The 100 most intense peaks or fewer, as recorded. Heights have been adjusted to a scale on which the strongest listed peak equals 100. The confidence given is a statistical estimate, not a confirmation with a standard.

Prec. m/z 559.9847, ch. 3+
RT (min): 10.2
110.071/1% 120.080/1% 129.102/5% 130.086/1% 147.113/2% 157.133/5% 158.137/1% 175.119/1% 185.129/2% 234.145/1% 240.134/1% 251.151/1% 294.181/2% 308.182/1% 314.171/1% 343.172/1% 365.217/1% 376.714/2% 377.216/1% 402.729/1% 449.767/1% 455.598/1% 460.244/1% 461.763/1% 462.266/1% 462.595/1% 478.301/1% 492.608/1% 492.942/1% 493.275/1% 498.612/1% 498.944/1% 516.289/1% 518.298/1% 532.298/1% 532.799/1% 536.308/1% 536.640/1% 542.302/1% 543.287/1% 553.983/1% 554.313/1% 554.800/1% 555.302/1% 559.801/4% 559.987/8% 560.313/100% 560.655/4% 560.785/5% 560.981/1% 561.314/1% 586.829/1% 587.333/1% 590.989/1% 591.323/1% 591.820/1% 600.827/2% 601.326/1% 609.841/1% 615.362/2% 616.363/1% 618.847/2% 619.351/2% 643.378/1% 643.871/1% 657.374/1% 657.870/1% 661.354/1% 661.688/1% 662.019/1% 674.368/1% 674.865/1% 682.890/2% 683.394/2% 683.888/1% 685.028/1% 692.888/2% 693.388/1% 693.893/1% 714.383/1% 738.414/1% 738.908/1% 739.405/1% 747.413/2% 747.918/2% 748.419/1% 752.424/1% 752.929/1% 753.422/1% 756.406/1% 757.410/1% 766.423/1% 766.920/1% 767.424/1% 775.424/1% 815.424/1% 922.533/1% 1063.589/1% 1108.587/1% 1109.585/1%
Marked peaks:
- Imm-H, 110.071
- Imm-F, 120.080
- y1-18, 129.102
- y1-17, 130.086
- y1, 147.113
- a2, 157.133
- a2 13C, 158.137
- b2, 185.129
- internal-IH, 251.151
- y2, 294.181
- y5^2+, 308.182
- b3, 314.171
- y3, 365.217
- y6^2+, 376.714
- y6^2+ 13C, 377.216
- y12^3+, 455.598
- y8^2+, 461.763
- y8^2+ 13C, 462.266
- y4, 478.301
- y13^3+, 498.612
- y13^3+ 13C, 498.944
- b10^2+, 532.298
- b10^2+ 13C, 532.799
- y14^3+, 536.308
- y14^3+ 13C, 536.640
- precursor-18^3+, 553.983
- precursor-18^3+ 13C, 554.313
- y10^2+, 554.800
- y10^2+ 13C, 555.302
- precursor^3+, 559.987
- b11^2+, 600.827
- b11^2+ 13C, 601.326
- y11-18^2+, 609.841
- y5, 615.362
- y5 13C, 616.363
- y11^2+, 618.847
- y11^2+ 13C, 619.351
- b12^2+, 657.374
- b12^2+ 13C, 657.870
- y12^2+, 682.890
- y12^2+ 13C, 683.394
- b13^2+, 692.888
- b13^2+ 13C, 693.388
- b13^2+ 13C2, 693.893
- b7-18, 738.414
- y13^2+, 747.413
- y13^2+ 13C, 747.918
- y13^2+ 13C2, 748.419
- y6, 752.424
- y6 13C, 753.422
- b14^2+, 766.423
- b14^2+ 13C, 766.920
- b14^2+ 13C2, 767.424
- y8, 922.533
- b10, 1063.589
- y10, 1108.587
- y10 13C, 1109.585
Candidate: AIEKKGEGIHHIAFK, 99%
Modified residues: none | Error: -2.4 ppm | Explained intensity: 34% | Bond coverage: 12 of 14 | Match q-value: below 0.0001 | From protein: Methylmalonyl-CoA epimerase (Amuc_0200, B2UM95) | Neutral mass: 1676.932 Da

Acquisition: The sample derives from Akkermansia muciniphila ATCC BAA-835. Sample conditions: strain: MucT (ATCC BAA-835); material: cells; medium: basal medium; treatment: vehicle control; time: 12 h. Proteolysis: trypsin. Acquisition: HCD on Orbitrap Exploris 480.